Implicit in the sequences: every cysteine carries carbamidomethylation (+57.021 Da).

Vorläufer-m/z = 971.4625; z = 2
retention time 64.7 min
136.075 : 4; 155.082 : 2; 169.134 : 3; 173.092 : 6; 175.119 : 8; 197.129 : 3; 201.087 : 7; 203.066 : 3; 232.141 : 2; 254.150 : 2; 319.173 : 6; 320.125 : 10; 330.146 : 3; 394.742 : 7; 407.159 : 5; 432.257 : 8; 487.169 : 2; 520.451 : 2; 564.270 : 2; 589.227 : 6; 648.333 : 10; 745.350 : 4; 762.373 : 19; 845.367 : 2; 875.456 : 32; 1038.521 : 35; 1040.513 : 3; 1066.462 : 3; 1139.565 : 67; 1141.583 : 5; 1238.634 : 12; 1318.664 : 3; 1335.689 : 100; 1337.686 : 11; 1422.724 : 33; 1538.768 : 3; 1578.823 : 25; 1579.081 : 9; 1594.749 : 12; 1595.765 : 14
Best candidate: EAFGDSPVTYLNSELSGR 99%
PTMs: none
Molecular formula: C84H128N22O31
Calculated monoisotopic mass: 1940.9116 Da
Error: -0.6 ppm
Matched intensity: 79%
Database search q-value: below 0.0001
From protein: Lupus la ribonucleoprotein, putative (C4QIH2)
Position in protein: 312-329
Organism: Schistosoma mansoni
Precursor neutral mass: 1940.910 Da
Labelled peaks: 136.08 -> immonium Y, 169.13 -> internal PV-CO, 173.09 -> a2, 175.12 -> y1, 197.13 -> internal PV, 201.09 -> b2, 203.07 -> internal DS, 232.14 -> y2, 319.17 -> y3, 320.13 -> internal FGD, 330.15 -> b3-H2O, 407.16 -> internal FGDS, 432.26 -> y4, 589.23 -> b6-H2O, 648.33 -> y6, 745.35 -> y7-NH3, 762.37 -> y7, 875.46 -> y8, 1038.52 -> y9, 1139.57 -> y10, 1238.63 -> y11, 1318.66 -> y12-NH3, 1335.69 -> y12, 1422.72 -> y13

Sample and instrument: The sample is from Schistosoma mansoni. Recorded for this sample: material: esophageal fragment; time: adult, 45 days after mouse infection. Digestion was done with trypsin.